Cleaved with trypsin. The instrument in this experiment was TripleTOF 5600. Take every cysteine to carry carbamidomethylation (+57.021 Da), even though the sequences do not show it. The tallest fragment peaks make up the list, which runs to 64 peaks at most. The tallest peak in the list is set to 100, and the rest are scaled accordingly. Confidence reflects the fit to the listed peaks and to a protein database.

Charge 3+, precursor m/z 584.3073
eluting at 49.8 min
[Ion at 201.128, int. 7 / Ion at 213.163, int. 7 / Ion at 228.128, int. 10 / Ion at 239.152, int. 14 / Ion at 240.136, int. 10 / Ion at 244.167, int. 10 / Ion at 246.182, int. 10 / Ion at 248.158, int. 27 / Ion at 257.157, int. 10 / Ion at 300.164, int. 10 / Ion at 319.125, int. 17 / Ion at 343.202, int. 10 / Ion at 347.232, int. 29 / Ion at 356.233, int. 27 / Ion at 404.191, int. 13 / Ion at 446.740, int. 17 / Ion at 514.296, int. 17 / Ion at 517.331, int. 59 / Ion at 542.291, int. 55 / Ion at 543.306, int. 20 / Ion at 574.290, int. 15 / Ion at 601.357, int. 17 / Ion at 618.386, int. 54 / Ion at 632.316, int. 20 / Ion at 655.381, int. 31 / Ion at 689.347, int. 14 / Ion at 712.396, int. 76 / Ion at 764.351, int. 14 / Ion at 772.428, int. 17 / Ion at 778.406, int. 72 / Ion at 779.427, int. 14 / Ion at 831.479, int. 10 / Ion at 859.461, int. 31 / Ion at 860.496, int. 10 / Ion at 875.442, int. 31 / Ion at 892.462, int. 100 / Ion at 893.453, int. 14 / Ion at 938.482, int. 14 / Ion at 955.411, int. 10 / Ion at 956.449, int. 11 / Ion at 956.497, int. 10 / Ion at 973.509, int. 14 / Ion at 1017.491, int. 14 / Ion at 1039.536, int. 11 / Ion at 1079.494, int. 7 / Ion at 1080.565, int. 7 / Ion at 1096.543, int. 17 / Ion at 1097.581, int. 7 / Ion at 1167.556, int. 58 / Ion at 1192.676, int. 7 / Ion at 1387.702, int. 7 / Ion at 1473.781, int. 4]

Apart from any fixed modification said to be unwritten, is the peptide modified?
No, none.

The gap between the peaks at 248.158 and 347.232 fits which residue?
With a residue mass of 99.068, valine (V) matches the gap of 99.074.

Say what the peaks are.
248.158 y2 +TK, 347.232 y3 +V, 517.331 y5 +GL, 618.386 y6 +T, 778.406 y7 +C, 892.462 y8 +N, 446.740 y8^2, 1039.536 y9 +F, 1096.543 y10 +G, 257.157 b2 +KQ, 356.233 b3 +V, 542.291 b5 +GE, 655.381 b6 +L, 712.396 b7 +G, 859.461 b8 +F, 973.509 b9 +N, 601.357 y6-17, 875.442 y8-17, 689.347 y13-18^2, 239.152 b2-18, 240.136 b2-17, 956.497 b9-17, 514.296 a5

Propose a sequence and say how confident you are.
- KQVGELGFNCTGLVTK | very high

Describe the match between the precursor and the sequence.
m/z calculated: 584.3101. Resulting error: -4.7 ppm.